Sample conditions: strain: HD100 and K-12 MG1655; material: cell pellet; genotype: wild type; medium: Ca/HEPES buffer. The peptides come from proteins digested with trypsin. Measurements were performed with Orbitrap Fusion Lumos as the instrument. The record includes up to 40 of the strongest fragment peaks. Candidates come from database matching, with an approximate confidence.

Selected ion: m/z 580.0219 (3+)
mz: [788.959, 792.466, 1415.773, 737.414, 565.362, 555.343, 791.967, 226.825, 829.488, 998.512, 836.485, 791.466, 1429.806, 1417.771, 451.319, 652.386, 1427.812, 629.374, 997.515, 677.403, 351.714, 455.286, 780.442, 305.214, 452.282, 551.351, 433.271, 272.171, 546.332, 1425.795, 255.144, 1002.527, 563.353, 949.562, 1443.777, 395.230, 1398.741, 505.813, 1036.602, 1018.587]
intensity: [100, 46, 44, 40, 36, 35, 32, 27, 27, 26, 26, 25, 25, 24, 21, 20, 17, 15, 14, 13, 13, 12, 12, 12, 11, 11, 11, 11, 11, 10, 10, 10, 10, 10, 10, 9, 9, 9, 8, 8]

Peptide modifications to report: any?
Yes (a TMTpro tag on the N-terminus and a TMTpro tag on K2).

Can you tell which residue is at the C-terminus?
Arginine [R].

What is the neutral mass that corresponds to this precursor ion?
M = (m/z − 1.00728) × 3 = 1737.044 Da.

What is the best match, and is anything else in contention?
1. [TMTpro]-GK[TMTpro]DTVPFLPR (very strong)

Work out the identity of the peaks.
y2-17 = 255.144, y2 = 272.171, cleaved tag = 305.214, b3^2+ = 455.286, b4^2+ = 505.813, b5-18^2+ = 546.332, b5^2+ = 555.343, y5 = 629.374, b7^2+ = 677.403, y7 = 829.488
Another precursor seems to contribute: [TMTpro]-FVGEVLSHNK[TMTpro], charge 3, m/z 580.01; its peaks: y1 = 451.319, b2 = 551.351, y2 = 565.362, b4 = 737.414, b5 = 836.485, b6 = 949.562, b7 = 1036.602